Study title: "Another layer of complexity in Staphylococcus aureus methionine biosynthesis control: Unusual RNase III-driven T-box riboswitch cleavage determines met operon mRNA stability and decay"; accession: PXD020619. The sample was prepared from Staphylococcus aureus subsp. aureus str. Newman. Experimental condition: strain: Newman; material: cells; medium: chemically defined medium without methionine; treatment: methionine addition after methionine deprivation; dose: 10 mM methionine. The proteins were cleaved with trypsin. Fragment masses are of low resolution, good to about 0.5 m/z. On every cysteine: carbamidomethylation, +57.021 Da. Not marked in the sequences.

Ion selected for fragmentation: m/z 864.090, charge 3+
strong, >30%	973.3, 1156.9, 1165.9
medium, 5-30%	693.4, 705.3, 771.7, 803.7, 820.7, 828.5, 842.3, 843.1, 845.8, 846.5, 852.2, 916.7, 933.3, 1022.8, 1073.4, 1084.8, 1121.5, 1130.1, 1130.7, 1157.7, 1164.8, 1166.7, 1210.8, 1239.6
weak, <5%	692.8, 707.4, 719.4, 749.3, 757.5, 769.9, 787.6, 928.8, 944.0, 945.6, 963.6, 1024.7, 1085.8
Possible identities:
* LFANTVIEEYSYKVLDDEKENA (confidence 0.99)
Modifications: none | Backbone bonds with an ion: 9 of 21 | Neutral mass: 2589.248 Da
Peak annotations: 705.3 = y6; 933.3 = y8; 787.6 = y13^2+; 852.2 = y14^2+; 916.7 = y15^2+; 973.3 = y16^2+; 1022.8 = y17^2+; 1073.4 = y18^2+; 1165.9 = y20^2+; 1130.1 = y19^2+ or b19^2+